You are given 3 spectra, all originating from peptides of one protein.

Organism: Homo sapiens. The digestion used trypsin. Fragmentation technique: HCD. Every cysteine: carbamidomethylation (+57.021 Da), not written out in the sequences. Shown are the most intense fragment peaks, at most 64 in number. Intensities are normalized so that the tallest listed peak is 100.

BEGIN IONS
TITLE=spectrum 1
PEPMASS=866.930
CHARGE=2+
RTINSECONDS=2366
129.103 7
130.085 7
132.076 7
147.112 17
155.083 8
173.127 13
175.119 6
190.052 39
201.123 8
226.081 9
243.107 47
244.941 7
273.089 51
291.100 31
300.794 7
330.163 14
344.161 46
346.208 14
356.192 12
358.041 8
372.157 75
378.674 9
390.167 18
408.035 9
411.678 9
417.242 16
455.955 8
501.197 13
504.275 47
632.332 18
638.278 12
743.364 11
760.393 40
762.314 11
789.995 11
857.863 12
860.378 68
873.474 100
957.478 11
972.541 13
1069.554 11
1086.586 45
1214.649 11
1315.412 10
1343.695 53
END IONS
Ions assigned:
m/z 147.112: y1 +K
m/z 346.208: y3 +AQ
m/z 417.242: y4 +A
m/z 504.275: y5 +S
m/z 632.332: y6 +Q
m/z 760.393: y7 +Q
m/z 873.474: y8 +L
m/z 972.541: y9 +V
m/z 1086.586: y10 +N
m/z 1214.649: y11 +Q
m/z 1343.695: y12 +E
m/z 190.052: b1 +[Acetyl]-M[Oxidation]
m/z 291.100: b2 +T
m/z 390.167: b3 +V
m/z 860.378: b7
m/z 129.103: y1-H2O
m/z 130.085: y1-NH3
m/z 743.364: y7-NH3
m/z 1069.554: y10-NH3
m/z 273.089: b2-H2O
m/z 372.157: b3-H2O
m/z 501.197: b4-H2O
m/z 173.127: internal-TV-CO
m/z 201.123: internal-TV
m/z 243.107: internal-QN
m/z 330.163: internal-TVE
Best match: [Acetyl]-M[Oxidation]TVEQNVLQQSAAQK
Reliability: 0.99
Alternatives: none in contention

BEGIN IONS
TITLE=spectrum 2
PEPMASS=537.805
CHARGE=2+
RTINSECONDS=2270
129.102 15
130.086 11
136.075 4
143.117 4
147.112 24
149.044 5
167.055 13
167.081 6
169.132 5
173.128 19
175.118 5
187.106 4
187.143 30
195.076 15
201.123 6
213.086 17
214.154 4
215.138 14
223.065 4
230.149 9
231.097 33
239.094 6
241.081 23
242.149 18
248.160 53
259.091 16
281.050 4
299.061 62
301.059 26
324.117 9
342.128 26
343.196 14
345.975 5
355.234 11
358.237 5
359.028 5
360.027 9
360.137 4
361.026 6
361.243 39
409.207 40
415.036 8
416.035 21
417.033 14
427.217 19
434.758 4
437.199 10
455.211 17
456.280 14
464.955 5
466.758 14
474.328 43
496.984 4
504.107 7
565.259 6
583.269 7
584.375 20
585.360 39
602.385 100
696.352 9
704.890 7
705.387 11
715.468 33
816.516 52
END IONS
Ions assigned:
m/z 147.112: y1 +K
m/z 248.160: y2 +T
m/z 361.243: y3 +I
m/z 474.328: y4 +I
m/z 602.385: y5 +Q
m/z 715.468: y6 +I
m/z 358.237: y6++
m/z 816.516: y7 +T
m/z 259.091: b2 +EE
m/z 360.137: b3 +T
m/z 129.102: y1-H2O
m/z 130.086: y1-NH3
m/z 230.149: y2-H2O
m/z 584.375: y5-H2O
m/z 585.360: y5-NH3
m/z 241.081: b2-H2O
m/z 342.128: b3-H2O
m/z 455.211: b4-H2O
m/z 583.269: b5-H2O
m/z 696.352: b6-H2O
m/z 231.097: a2
m/z 187.143: internal-TI-CO
m/z 214.154: internal-IQ-CO
m/z 215.138: internal-TI
m/z 242.149: internal-IQ
m/z 343.196: internal-TIQ
m/z 355.234: internal-IQI
m/z 456.280: internal-TIQI
Best match: EETIQIITK
Reliability: 0.99
Alternatives: none in contention

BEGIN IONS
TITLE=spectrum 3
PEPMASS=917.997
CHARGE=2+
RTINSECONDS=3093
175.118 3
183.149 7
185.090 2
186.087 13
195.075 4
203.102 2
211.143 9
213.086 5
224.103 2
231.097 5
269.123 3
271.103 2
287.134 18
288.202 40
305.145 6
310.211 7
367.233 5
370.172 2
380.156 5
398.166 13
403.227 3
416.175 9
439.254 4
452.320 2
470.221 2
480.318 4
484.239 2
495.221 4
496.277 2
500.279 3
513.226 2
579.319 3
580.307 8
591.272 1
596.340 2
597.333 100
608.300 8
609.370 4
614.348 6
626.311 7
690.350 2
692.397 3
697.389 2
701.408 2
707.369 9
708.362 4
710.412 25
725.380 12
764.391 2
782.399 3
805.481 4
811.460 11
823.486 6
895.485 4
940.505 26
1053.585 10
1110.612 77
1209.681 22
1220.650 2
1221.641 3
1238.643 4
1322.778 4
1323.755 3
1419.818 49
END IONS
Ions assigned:
m/z 175.118: y1 +R
m/z 288.202: y2 +L
m/z 403.227: y3 +D
m/z 500.279: y4 +P
m/z 597.333: y5 +P
m/z 710.412: y6 +L
m/z 811.460: y7 +T
m/z 940.505: y8 +E
m/z 1053.585: y9 +I
m/z 1110.612: y10 +G
m/z 1209.681: y11 +V
m/z 1322.778: y12 +L
m/z 1419.818: y13 +P
m/z 231.097: b2 +ET
m/z 416.175: b4 +GQ
m/z 513.226: b5 +P
m/z 626.311: b6 +L
m/z 725.380: b7 +V
m/z 782.399: b8 +G
m/z 895.485: b9 +I
m/z 1238.643: b12 +ETL
m/z 579.319: y5-H2O
m/z 580.307: y5-NH3
m/z 692.397: y6-H2O
m/z 596.340: y11-H2O++
m/z 701.408: y13-H2O++
m/z 213.086: b2-H2O
m/z 398.166: b4-H2O
m/z 495.221: b5-H2O
m/z 608.300: b6-H2O
m/z 707.369: b7-H2O
m/z 708.362: b7-NH3
m/z 764.391: b8-H2O
m/z 1220.650: b12-H2O
m/z 1221.641: b12-NH3
m/z 203.102: a2
m/z 183.149: internal-PL-CO
m/z 186.087: internal-GQ
m/z 211.143: internal-PL
m/z 269.123: internal-TGQ-H2O
m/z 287.134: internal-TGQ
m/z 310.211: internal-PLV
m/z 367.233: internal-PLVG
m/z 480.318: internal-PLVGI
Best match: ETGQPLVGIETLPPDLR
Reliability: 0.99
Alternatives: none in contention

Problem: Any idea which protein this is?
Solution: Ubiquitin carboxyl-terminal hydrolase 25 (USP25, Q9UHP3).

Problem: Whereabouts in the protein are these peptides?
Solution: MTVEQNVLQQSAAQK (1-15), ETGQPLVGIETLPPDLR (670-686), EETIQIITK (755-763).

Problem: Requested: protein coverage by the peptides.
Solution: 4%, that is 41 of 1055 residues.